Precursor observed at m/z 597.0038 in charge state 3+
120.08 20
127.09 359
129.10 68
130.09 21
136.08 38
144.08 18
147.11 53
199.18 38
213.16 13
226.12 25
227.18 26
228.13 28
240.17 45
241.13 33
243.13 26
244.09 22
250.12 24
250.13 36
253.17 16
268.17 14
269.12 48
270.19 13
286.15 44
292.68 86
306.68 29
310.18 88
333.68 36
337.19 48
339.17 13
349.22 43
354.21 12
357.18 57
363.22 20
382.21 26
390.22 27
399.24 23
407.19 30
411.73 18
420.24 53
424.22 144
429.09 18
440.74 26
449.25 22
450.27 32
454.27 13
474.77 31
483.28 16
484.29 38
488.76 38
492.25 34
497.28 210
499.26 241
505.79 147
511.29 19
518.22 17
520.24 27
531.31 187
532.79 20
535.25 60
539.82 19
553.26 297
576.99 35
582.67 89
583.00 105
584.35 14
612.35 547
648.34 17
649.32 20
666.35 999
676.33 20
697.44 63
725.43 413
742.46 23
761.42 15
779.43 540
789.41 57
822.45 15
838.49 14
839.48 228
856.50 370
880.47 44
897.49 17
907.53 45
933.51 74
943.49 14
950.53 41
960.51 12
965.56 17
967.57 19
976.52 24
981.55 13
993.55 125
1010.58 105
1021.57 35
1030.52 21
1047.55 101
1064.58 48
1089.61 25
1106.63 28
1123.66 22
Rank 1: IRNDLLNK[Carbamyl]ILENYK
Estimated confidence: 0.99
Formula: C79H133N23O24
Precursor error: +0.1 ppm
Bonds covered: 11 of 13
Source protein: Steroid 17-alpha-hydroxylase/17,20 lyase (CYP17A1, P05093)
Protein's organism: Homo sapiens
Residues whose order the peaks leave open: I1-R2, N3-D4
Ions assigned: 147.11 is y1, 310.18 is y2, 424.22 is y3, 553.26 is y4, 666.35 is y5, 333.68 is y5²⁺, 779.43 is y6, 390.22 is y6²⁺, 950.53 is y7, 1064.58 is y8, 532.79 is y8²⁺, 270.19 is b2, 499.26 is b4, 250.13 is b4²⁺, 612.35 is b5, 306.68 is b5²⁺, 725.43 is b6, 363.22 is b6²⁺, 839.48 is b7, 420.24 is b7²⁺, 1010.58 is b8, 505.79 is b8²⁺, 1123.66 is b9, 129.10 is y1-H2O, 130.09 is y1-NH3, 407.19 is y3-NH3, 535.25 is y4-H2O, 648.34 is y5-H2O, 649.32 is y5-NH3, 761.42 is y6-H2O, 933.51 is y7-NH3, 1047.55 is y8-NH3, 253.17 is b2-NH3, 127.09 is b2-NH3²⁺, 241.13 is b4-H2O²⁺, 354.21 is b6-H2O²⁺, 822.45 is b7-NH3, 411.73 is b7-NH3²⁺, 993.55 is b8-NH3, 497.28 is b8-NH3²⁺, 1106.63 is b9-NH3, 584.35 is a5, 697.44 is a6, 199.18 is int(LL-CO), 227.18 is int(LL), 228.13 is int(LN), 243.13 is int(LE), 244.09 is int(EN), 286.15 is int(NK[Carbamyl]), 339.17 is int(LEN-H2O), 357.18 is int(LEN), 399.24 is int(LNK[Carbamyl]), 520.24 is int(LENY), 136.08 is imm Y

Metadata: Sample source (organism): Homo sapiens. Protease for the digest: trypsin. Fragmentation was done with HCD.